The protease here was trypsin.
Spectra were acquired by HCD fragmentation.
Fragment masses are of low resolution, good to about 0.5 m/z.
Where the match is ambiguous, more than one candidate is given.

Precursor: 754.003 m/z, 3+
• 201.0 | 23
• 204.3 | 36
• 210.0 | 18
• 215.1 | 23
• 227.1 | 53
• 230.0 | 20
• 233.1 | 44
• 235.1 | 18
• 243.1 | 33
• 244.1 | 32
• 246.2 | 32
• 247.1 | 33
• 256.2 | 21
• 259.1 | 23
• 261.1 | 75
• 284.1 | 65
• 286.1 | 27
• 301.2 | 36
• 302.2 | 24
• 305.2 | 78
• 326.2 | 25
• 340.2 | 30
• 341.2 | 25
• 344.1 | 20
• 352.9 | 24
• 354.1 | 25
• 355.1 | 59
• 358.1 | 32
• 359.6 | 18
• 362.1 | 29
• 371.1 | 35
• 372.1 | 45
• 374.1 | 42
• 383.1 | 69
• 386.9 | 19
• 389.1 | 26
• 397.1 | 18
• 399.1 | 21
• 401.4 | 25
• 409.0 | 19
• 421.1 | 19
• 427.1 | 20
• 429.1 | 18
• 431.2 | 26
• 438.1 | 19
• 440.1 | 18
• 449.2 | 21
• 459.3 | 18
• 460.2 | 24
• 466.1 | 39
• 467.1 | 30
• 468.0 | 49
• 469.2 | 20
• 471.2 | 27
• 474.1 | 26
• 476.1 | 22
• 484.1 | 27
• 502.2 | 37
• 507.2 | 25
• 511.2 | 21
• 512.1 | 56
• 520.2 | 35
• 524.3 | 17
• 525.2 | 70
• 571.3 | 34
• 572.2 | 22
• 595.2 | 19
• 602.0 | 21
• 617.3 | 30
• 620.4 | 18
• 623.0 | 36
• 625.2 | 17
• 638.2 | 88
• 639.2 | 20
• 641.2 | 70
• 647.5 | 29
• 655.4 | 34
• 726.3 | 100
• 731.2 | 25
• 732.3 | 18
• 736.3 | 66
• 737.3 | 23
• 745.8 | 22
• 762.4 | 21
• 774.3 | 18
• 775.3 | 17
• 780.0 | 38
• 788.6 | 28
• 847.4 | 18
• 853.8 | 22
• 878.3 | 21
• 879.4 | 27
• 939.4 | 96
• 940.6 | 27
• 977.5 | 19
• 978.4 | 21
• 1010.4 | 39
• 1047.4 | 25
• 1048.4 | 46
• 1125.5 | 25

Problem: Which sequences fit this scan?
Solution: MDDSAPYIGANDAWDLGYTGK (firm)

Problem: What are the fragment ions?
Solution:
y2	204.3
b2	247.1
y3	305.2
b3-H2O	344.1
b3	362.1
b4	449.2
y4	468.0
y4+i	469.2
y5-H2O	507.2
b10^2	511.2
b5	520.2
y5	525.2
y11^2 or y6-H2O	620.4
y6	638.2
y6+i	639.2
b7	780.0
y8	939.4
b18^2	978.4
y9	1010.4
y10	1125.5

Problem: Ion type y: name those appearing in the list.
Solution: y2, y3, y4, y5, y6, y8, y9 and y10.

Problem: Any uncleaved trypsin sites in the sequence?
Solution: None present.

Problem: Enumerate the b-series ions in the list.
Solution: b2, b3, b4, b5, b7, b10 and b18.

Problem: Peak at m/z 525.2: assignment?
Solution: The ion observed at m/z 525.2 is y5. It represents the last 5 residues (GYTGK), charge 1+.